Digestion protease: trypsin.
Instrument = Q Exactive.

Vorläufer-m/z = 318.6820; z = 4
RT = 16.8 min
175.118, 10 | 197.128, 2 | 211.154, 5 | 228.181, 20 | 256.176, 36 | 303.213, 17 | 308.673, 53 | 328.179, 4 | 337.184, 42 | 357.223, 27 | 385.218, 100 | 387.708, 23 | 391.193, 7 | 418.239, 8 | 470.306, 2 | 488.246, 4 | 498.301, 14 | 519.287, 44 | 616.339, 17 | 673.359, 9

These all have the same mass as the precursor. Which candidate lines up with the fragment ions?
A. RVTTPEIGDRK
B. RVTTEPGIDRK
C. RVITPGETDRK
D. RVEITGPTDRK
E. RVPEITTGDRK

D, RVEITGPTDRK. Ion matches (b and y): 4 for A, 4 for B, 5 for C, 11 for D and 3 for E.

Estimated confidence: 99%
Identified fragments: 228.181 is a2; 256.176 is b2; 303.213 is y2; 308.673 is y5^2; 328.179 is y6-H2O^2; 337.184 is y6^2; 357.223 is a3; 385.218 is b3; 387.708 is y7^2; 418.239 is y3; 470.306 is a4; 498.301 is b4; 519.287 is y4; 616.339 is y5; 673.359 is y6